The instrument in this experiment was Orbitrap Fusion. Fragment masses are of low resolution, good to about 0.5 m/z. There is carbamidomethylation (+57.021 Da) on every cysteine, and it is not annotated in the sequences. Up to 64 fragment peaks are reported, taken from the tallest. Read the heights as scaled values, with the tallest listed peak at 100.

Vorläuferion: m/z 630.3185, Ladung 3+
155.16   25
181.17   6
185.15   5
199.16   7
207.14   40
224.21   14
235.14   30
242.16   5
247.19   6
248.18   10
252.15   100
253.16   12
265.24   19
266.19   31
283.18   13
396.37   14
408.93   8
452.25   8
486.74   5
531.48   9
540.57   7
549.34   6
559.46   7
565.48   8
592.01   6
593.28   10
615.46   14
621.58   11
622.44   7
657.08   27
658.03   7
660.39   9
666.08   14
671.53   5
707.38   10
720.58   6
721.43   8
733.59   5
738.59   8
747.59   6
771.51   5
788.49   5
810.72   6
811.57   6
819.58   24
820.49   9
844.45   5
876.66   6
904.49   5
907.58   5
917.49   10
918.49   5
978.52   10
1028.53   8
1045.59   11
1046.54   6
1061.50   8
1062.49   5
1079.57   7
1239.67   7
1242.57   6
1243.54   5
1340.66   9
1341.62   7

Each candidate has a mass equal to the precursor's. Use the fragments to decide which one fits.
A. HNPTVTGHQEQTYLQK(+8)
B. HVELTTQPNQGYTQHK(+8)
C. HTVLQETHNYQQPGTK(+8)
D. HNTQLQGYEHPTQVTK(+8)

HNPTVTGHQEQTYLQK(+8), choice A. Match counts for b and y ions: 22 for A, 3 for B, 5 for C and 5 for D.

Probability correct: 99%
Peaks accounted for: 155.16 y1, 224.21 a2, 235.14 b2-NH3, 252.15 b2, 265.24 y2-H2O, 266.19 y2-NH3 or b5-H2O^2, 283.18 y2, 396.37 y3, 486.74 b9^2, 549.34 b5, 559.46 y4, 592.01 y9^2, 615.46 b11^2, 657.08 b12-H2O^2, 660.39 y5, 666.08 b12^2, 707.38 b7, 720.58 y12^2, 747.59 b13^2, 788.49 y6, 819.58 y14^2, 844.45 b8, 876.66 y15^2, 917.49 y7, 918.49 y7+i, 1028.53 y8-NH3, 1045.59 y8, 1046.54 y8+i, 1239.67 y10, 1340.66 y11, 1341.62 y11+i